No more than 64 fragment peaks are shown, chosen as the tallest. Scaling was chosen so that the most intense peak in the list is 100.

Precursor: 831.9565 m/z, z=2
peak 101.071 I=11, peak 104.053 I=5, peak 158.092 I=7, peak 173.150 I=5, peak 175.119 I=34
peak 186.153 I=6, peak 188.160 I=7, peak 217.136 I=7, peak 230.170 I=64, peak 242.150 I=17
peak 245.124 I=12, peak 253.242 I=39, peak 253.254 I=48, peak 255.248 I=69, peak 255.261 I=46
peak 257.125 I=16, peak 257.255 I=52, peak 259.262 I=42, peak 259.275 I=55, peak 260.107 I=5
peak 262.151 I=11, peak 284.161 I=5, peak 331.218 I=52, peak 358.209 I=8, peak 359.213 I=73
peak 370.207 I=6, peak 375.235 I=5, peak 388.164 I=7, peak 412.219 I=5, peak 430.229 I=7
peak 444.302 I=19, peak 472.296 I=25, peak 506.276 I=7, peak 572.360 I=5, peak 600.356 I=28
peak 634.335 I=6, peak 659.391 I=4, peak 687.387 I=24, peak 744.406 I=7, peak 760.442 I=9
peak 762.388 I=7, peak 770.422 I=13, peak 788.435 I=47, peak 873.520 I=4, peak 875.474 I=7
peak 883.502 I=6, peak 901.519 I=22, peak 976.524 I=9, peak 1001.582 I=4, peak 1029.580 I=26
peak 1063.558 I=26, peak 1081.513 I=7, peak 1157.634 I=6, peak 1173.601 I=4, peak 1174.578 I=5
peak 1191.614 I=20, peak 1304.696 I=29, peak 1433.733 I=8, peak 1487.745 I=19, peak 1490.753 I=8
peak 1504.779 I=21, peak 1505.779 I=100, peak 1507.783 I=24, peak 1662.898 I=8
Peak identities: 175.12: y1 | 262.15: y2 | 375.24: y3 | 506.28: y4 | 634.34: y5 | 762.39: y6 | 875.47: y7 | 976.52: y8 | 1063.56: y9 | 1191.61: y10 | 1304.70: y11 | 359.21: b1 | 472.30: b2 | 600.36: b3 | 687.39: b4 | 788.44: b5 | 901.52: b6 | 1029.58: b7 | 1157.63: b8 | 158.09: y1-NH3 | 245.12: y2-NH3 | 358.21: y3-NH3 | 1173.60: y10-H2O | 1174.58: y10-NH3 | 770.42: b5-H2O | 883.50: b6-H2O | 331.22: a1 | 444.30: a2 | 572.36: a3 | 659.39: a4 | 760.44: a5 | 873.52: a6 | 1001.58: a7 | 1662.90: parent | 242.15: int IQ | 257.13: int QQ | 260.11: int QM | 370.21: int LQQ | 388.16: int QQM | 430.23: int IQST | 101.07: immonium Q | 104.05: immonium M | 230.17: tag ion
Peptide candidates:
1. [TMT6plex]-EIQSTLQQMISR (confidence 99%)
PTMs: a TMT 6/10/11-plex tag on the N-terminus; Elemental formula: C67[13C]4H124N19[15N]O23S; Calculated mass: 1661.8973 Da; Matched intensity: 55%; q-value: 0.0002; From protein: Vitellogenin (MGAL_10B083961, A0A8B6F3S5); Organism: Mytilus galloprovincialis; Precursor neutral mass: 1661.898 Da

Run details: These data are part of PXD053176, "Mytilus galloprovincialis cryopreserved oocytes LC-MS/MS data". Sample species: Mytilus galloprovincialis. Recorded for this sample: material: oocytes; multiplexed conditions: seawater control, DMSO 1.5 M, ethylene glycol 1.5 M, each cryoprotectant with flash freezing or monitored slow freezing; fraction: 6. For digestion, trypsin was used. The peptides were measured on LTQ Orbitrap Elite.